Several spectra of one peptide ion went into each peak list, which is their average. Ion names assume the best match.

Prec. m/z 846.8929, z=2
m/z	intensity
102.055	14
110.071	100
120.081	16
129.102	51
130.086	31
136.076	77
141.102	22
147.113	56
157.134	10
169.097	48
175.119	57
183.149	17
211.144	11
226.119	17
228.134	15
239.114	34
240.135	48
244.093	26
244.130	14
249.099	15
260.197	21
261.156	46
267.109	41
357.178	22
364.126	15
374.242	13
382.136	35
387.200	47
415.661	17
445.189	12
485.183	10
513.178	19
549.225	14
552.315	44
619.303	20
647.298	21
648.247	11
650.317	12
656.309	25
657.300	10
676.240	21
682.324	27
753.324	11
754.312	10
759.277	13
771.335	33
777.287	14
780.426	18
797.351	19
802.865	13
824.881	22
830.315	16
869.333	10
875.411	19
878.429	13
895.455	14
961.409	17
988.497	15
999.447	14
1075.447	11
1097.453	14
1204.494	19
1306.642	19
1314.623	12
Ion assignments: y1 +K (147.113); b2 +HE (267.109); b3 +D (382.136); b4 +M (513.178); b5 +Y (676.240); b6 +T (777.287); b8 +AI (961.409); y1-H2O (129.102); y1-NH3 (130.086); y2-H2O (244.130); b2-H2O (249.099); b3-H2O (364.126); b6-H2O (759.277); b7-H2O (830.315); b7-H2O^2 (415.661); a2 (239.114); a4 (485.183); a5 (648.247); Imm-E (102.055); Imm-H (110.071); Imm-Y (136.076)
Rank 1: HEDMYTAIN[+0.9840]ELIN[+0.9840]K
ID confidence: almost certain, 99%
Modified residues: deamidation on N9 and deamidation on N13
Molecular formula: C73H113N17O27S
Monoisotopic mass: 1691.7713 Da
Share of listed intensity explained: 41%
Bonds covered: 7 of 13
Source protein: Ribosome-associated inhibitor A (raiA, P0AD49)
Location: 67-80
Species: Escherichia coli
Order taken from the database: H1-E2, A7-I8, N9-N13

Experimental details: The sample derives from Escherichia coli. Fragmentation was carried out by HCD.